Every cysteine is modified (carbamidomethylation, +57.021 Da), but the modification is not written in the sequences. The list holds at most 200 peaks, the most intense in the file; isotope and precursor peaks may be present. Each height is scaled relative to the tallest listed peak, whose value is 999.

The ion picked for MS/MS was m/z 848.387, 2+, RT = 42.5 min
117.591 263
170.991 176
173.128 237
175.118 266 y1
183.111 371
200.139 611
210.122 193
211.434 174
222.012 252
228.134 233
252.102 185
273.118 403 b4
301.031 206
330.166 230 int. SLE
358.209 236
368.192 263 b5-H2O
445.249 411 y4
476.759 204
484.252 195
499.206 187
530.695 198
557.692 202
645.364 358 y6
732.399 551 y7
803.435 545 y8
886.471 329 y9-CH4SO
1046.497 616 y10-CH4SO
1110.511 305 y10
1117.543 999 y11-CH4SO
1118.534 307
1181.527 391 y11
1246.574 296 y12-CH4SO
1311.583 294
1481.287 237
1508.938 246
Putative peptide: GGASLEACM[+15.9949]ASSIAQAR
Certainty: almost certain, 99%
Could also be: none found
Mods: oxidation on M9; Calculated monoisotopic mass: 1694.7716 Da; Share of listed intensity explained: 53%; Cleavages seen: 8 of 16; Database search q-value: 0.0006; Measured neutral mass: 1694.759 Da

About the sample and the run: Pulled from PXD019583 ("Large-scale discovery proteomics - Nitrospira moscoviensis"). The specimen is from Nitrospira moscoviensis. The sample: run type: fraction series; strain: M-1; genome: NZ_CP011801.1; material: cells; medium: NOB mineral salts medium with nitrite; setting: membrane bioreactor, steady state; extract: soluble protein fraction, high pH reversed-phase fractionated; fraction: high pH fraction 5. Protease used: trypsin. The mass spectrometer was Q Exactive.